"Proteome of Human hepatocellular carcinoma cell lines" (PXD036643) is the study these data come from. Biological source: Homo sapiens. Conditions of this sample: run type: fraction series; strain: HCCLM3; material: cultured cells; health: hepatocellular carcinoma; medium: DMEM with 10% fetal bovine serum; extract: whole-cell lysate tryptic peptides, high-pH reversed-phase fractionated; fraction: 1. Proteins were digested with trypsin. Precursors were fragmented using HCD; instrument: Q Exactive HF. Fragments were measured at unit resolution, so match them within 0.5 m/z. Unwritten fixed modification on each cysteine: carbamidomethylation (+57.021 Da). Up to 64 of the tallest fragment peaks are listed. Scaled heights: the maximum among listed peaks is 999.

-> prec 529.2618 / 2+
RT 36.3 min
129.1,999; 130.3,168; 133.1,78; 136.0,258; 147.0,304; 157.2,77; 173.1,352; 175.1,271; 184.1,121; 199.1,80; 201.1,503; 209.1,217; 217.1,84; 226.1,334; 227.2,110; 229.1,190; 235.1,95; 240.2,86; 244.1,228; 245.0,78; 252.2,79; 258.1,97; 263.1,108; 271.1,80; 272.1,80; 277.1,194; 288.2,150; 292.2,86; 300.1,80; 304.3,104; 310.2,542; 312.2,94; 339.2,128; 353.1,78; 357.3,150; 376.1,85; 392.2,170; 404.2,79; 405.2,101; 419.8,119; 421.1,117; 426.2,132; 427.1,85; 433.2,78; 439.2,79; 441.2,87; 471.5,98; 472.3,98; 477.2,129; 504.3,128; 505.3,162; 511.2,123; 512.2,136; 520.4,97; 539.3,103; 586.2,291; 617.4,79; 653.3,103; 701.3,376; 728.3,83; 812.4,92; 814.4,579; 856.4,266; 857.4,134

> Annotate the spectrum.
m/z 129.1: y1-H2O
m/z 136.0: Y immonium
m/z 147.0: y1
m/z 226.1: b2-H2O
m/z 244.1: b2
m/z 292.2: y2-H2O
m/z 310.2: y2
m/z 339.2: b3-H2O
m/z 357.3: b3
m/z 439.2: y3
m/z 472.3: b4
m/z 520.4: parent-H2O++
m/z 586.2: y4
m/z 701.3: y5
m/z 814.4: y6

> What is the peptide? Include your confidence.
DKLDFEYK, 0.99

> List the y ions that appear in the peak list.
y1, y2, y3, y4, y5 and y6.

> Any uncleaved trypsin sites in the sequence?
The missed-cleavage count is 1, with no cut after K2.